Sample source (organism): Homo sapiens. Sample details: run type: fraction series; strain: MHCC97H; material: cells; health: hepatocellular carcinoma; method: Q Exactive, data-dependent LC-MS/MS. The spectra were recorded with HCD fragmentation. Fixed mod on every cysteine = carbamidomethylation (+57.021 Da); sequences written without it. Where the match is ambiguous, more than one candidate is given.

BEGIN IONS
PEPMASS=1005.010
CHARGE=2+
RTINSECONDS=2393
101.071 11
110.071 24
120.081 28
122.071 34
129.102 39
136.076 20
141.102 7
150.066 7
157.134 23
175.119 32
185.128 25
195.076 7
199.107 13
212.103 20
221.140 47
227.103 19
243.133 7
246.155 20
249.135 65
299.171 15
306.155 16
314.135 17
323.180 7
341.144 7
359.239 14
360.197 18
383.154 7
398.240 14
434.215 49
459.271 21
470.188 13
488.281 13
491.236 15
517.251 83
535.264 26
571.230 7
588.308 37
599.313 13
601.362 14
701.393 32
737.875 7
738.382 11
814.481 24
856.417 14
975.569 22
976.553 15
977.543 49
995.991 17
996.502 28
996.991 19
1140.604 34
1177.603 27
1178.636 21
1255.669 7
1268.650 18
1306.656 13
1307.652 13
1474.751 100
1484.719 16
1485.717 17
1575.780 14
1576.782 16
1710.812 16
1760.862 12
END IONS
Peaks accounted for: 101.071 (Q immonium), 136.076 (Y immonium), 157.134 (a2), 175.119 (y1), 185.128 (b2), 246.155 (y2), 299.171 (b3), 314.135 (internal-PES), 341.144 (internal-NPE), 360.197 (y3), 459.271 (y4), 588.308 (y5), 701.393 (y6), 814.481 (y7), 977.543 (y8), 995.991 (p-H2O^2), 996.502 (p-NH3^2), 1140.604 (y9), 1268.650 (y10), 1484.719 (y12), 1485.717 (y12 isotope), 1710.812 (y14)
Peptide call: ALNPESEQYYIIEVNAR
Estimated probability: 90%
Mods: none; Molecular formula: C89H137N23O30; Monoisotopic mass: 2007.9902 Da; Bonds covered: 13 of 16; Species: Homo sapiens; Precursor neutral mass: 2008.005 Da; Residues the ladder does not order: A1-L2, P4-E5, S6-E7